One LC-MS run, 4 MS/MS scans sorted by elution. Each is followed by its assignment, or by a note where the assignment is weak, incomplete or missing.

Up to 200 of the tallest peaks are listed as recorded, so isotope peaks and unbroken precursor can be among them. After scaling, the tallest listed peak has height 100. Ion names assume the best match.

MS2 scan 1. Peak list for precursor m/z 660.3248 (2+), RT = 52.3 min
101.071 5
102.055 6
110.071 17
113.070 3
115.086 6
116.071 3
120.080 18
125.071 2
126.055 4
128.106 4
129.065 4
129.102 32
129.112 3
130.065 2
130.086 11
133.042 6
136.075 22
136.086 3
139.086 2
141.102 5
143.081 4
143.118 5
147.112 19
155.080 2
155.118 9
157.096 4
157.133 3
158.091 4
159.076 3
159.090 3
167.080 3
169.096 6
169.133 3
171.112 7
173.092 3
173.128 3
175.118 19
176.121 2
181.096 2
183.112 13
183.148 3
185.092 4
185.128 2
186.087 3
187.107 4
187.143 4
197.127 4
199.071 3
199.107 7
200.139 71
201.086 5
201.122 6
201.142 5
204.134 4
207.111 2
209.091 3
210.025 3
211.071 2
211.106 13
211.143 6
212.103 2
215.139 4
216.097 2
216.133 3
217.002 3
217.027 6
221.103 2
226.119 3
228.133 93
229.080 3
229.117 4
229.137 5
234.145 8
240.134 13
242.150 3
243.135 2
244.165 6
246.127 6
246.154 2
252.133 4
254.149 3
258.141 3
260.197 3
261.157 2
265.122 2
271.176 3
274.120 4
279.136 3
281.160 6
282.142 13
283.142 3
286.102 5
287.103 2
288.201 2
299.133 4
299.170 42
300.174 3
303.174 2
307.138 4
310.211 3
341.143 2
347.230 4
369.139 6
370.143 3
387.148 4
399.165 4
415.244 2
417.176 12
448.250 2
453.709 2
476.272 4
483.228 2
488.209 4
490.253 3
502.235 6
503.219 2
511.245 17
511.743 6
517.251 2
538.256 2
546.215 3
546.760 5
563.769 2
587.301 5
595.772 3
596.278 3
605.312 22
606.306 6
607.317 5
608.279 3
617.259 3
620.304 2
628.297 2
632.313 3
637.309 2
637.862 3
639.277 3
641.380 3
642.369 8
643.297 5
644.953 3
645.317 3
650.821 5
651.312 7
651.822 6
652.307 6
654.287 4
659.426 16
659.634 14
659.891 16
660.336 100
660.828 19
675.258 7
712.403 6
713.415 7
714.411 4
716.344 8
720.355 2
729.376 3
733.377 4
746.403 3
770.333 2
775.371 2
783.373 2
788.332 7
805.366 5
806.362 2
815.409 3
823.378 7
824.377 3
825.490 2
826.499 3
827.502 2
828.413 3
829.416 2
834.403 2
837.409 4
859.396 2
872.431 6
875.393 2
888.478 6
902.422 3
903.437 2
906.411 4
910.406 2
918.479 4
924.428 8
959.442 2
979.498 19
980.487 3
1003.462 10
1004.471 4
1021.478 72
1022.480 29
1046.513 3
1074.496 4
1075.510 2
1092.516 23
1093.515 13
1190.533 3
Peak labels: 147.112: y1; 234.145: y2; 347.230: y3; 476.272: y4; 605.312: y5; 823.378: y6; 924.428: y7; 1021.478: y8; 511.245: y8++; 1092.516: y9; 546.760: y9++; 228.133: b2; 299.170: b3; 129.102: y1-H2O; 130.086: y1-NH3; 216.133: y2-H2O; 587.301: y5-H2O; 805.366: y6-H2O; 906.411: y7-H2O; 453.709: y7-H2O++; 1003.462: y8-H2O; 502.235: y8-H2O++; 1074.496: y9-H2O; 211.106: b2-NH3; 281.160: b3-H2O; 282.142: b3-NH3; 200.139: a2; 271.176: a3; 651.312: precursor-H2O++; 141.102: int. AP-CO; 157.133: int. LA-CO; 169.096: int. AP; 171.112: int. PT-CO; 173.128: int. LS-CO; 181.096: int. PT-H2O; 183.112: int. LS-H2O; 185.128: int. LA; 199.107: int. PT; 201.122: int. LS; 215.139: int. EL-CO; 243.135: int. EL; 399.165: int. PTW(+31.99)-H2O; 417.176: int. PTW(+31.99); 488.209: int. APTW(+31.99); 546.215: int. PTW(+31.99)E; 675.258: int. PTW(+31.99)EE; 102.055: E immonium; 159.090: W immonium; 201.142: a2 13C; 229.137: b2 13C; 300.174: b3 13C; 511.743: y8++ 13C; 824.377: y6 13C; 1004.471: y8-H2O 13C; 1022.480: y8 13C; 1093.515: y9 13C
Top candidate: NLAPTW(+31.99)EELSK
Match probability: 90%
Modifications: dioxidation on W6

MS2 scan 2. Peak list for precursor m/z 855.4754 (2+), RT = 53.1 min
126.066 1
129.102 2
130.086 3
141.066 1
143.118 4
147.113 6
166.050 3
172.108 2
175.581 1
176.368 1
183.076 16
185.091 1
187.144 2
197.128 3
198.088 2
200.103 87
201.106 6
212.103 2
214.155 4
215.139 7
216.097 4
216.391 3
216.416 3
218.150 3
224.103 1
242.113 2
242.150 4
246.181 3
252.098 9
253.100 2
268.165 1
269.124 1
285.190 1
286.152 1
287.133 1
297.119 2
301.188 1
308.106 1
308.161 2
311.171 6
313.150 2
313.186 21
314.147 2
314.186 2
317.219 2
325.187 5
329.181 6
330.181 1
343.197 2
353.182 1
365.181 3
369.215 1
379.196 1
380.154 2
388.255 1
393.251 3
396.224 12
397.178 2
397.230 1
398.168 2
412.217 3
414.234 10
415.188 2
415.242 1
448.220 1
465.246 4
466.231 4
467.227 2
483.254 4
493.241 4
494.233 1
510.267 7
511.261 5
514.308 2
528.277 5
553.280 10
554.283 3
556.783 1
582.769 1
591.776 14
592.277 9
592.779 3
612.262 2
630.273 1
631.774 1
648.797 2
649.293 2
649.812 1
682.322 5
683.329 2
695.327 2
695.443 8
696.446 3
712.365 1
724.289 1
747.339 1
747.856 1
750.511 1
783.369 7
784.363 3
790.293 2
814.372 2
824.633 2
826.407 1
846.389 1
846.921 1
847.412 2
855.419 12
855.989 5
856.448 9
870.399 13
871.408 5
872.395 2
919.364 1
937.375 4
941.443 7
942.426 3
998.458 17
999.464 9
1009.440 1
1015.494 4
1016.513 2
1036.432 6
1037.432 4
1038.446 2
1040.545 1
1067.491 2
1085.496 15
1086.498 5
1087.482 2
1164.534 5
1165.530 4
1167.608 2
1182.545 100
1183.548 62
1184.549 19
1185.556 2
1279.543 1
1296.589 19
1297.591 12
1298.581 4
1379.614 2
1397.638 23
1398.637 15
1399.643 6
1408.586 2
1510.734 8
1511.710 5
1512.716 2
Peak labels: 147.113: y1; 218.150: y2; 317.219: y3; 388.255: y4; 695.443: y7; 242.150: b2; 329.181: b3; 1015.494: b9; 556.783: b10++; 129.102: y1-H2O; 130.086: y1-NH3; 511.261: y10-H2O++; 311.171: b3-H2O; 412.217: b4-H2O; 143.118: a1; 214.155: a2; 301.188: a3; 330.181: b3 13C; 696.446: y7 13C
Top candidate: (+57.02)-IASTLKDNDPPIAVAK
Match probability: 40%

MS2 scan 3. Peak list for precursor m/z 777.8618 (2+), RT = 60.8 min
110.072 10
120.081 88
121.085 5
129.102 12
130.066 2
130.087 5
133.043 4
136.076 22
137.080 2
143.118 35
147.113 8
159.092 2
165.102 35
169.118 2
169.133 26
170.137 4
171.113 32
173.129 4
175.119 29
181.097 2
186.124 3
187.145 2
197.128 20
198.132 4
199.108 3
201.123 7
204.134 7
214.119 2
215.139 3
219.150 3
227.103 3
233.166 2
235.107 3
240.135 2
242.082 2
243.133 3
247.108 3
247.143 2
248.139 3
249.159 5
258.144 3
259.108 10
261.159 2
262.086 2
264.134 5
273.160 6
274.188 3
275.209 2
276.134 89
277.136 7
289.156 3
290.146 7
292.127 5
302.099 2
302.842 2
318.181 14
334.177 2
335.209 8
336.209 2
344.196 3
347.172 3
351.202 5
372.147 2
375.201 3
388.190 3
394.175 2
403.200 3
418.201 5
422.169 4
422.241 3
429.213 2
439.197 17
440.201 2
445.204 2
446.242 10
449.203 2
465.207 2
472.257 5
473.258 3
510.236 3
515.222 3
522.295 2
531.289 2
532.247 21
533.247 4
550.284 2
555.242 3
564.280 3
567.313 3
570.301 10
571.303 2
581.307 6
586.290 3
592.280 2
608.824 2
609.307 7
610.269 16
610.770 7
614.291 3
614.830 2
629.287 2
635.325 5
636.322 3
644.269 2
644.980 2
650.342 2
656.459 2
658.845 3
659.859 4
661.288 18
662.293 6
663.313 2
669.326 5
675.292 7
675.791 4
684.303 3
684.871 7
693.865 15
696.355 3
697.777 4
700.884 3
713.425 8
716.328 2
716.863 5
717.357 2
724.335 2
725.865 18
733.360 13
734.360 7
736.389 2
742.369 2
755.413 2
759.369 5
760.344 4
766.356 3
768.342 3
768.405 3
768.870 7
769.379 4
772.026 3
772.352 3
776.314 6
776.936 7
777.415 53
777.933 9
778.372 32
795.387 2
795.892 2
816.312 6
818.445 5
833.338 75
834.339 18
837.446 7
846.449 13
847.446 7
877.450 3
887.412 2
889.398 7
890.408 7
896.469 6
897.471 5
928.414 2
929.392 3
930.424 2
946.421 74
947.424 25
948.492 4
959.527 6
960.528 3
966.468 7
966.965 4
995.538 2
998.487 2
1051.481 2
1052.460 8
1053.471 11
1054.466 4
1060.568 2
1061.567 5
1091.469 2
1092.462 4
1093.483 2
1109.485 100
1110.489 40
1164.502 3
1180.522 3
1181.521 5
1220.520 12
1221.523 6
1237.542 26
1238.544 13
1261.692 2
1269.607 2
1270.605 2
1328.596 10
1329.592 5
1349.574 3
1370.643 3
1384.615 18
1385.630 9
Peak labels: 175.119: y1; 290.146: y2; 418.201: y3; 532.247: y4; 661.288: y5; 833.338: y6; 946.421: y7; 1109.485: y8; 555.242: y8++; 1237.542: y9; 1384.615: y10; 171.113: b2; 318.181: b3; 446.242: b4; 609.307: b5; 515.222: y4-NH3; 644.269: y5-NH3; 816.312: y6-NH3; 928.414: y7-H2O; 929.392: y7-NH3; 1091.469: y8-H2O; 1092.462: y8-NH3; 1220.520: y9-NH3; 610.269: y9-H2O++; 684.303: y10-NH3++; 429.213: b4-NH3; 592.280: b5-NH3; 143.118: a2; 581.307: a5; 219.150: int. VF-CO; 247.143: int. VF; 248.139: int. FQ-CO; 264.134: int. QY-CO; 276.134: int. FQ; 292.127: int. QY; 302.099: int. D(+57.02)E; 375.201: int. VFQ; 439.197: int. FQY; 449.203: int. YID(+57.02); 120.081: F immonium; 136.076: Y immonium; 121.085: F immonium 13C; 137.080: Y immonium 13C; 277.136: int. FQ 13C; 440.201: int. FQY 13C; 533.247: y4 13C; 610.770: y9-H2O++ 13C; 662.293: y5 13C; 834.339: y6 13C; 947.424: y7 13C; 1110.489: y8 13C; 1221.523: y9-NH3 13C; 1238.544: y9 13C; 1385.630: y10 13C
Top candidate: AVFQYID(+57.02)ENQDR
Match probability: 75%

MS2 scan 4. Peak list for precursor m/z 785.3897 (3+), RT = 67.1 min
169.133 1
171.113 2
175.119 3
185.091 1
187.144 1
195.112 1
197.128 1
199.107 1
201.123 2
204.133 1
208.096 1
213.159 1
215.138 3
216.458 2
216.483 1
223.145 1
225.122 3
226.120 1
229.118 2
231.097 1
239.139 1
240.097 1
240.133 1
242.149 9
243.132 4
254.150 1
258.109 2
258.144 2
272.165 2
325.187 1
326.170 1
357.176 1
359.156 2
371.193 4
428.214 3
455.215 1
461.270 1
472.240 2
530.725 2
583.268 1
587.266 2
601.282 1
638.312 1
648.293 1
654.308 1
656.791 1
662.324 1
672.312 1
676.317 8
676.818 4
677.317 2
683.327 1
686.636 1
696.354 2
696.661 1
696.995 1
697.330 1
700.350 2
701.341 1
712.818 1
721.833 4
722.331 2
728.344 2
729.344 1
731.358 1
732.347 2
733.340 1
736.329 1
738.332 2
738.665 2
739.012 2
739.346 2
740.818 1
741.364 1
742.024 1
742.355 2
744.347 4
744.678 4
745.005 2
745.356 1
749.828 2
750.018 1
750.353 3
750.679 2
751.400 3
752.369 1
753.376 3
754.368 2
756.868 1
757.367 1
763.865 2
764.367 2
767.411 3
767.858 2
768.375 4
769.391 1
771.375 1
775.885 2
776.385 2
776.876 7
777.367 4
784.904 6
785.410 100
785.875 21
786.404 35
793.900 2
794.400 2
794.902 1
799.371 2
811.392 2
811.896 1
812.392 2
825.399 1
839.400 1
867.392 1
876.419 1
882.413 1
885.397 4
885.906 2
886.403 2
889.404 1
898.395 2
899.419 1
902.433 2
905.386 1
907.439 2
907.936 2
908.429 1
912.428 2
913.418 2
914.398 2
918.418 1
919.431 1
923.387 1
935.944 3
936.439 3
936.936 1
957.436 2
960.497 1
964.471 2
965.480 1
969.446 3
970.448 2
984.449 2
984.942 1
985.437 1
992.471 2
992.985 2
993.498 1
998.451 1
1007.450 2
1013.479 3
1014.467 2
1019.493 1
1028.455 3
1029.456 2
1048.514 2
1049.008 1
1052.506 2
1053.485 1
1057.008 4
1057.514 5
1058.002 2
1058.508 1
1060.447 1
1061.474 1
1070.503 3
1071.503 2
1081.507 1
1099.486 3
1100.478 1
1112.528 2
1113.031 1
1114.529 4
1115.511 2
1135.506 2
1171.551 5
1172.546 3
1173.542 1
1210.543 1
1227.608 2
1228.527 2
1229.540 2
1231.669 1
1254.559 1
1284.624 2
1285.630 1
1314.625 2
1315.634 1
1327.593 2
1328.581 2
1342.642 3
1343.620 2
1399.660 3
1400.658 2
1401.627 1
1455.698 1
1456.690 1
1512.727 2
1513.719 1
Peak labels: 753.376: y5; 882.413: y6; 969.446: y7; 1070.503: y8; 1171.551: y9; 1284.624: y10; 1399.660: y11; 1512.727: y12; 756.868: y12++; 935.944: y15++; 992.471: y16++; 1057.008: y17++; 242.149: b2; 371.193: b3; 258.144: y2-H2O; 1053.485: y8-NH3; 812.392: y13-NH3++; 876.419: y14-H2O++; 1048.514: y17-NH3++; 1112.528: y18-NH3++; 225.122: b2-NH3; 696.354: b6-H2O; 825.399: b7-NH3; 1052.506: b9-H2O; 1455.698: b13-NH3; 357.176: int. QLD; 359.156: int. TEQ; 472.240: int. QEIT; 757.367: y12++ 13C; 936.439: y15++ 13C; 936.936: y15++ 13C2; 970.448: y7 13C; 1049.008: y17-NH3++ 13C; 1057.514: y17++ 13C; 1071.503: y8 13C; 1113.031: y18-NH3++ 13C; 1172.546: y9 13C; 1173.542: y9 13C2; 1285.630: y10 13C; 1400.658: y11 13C; 1456.690: b13-NH3 13C; 1513.719: y12 13C
Top candidate: IQEITEQLDITTSEYE(+57.02)KEK
Match probability: 30%
Other contenders: IQEITEQLDITTSEYEK(+57.02)EK [15%]; IQEITE(+57.02)QLDITTSEYEKEK [15%]; IQE(+57.02)ITEQLDITTSEYEKEK [5%]
Localization is not certain.

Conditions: Organism(s): Mus musculus. Recorded for this sample: strain: C57BL/6; material: jejunum enterocytes. The proteins were cleaved with trypsin. Fragmentation type: HCD.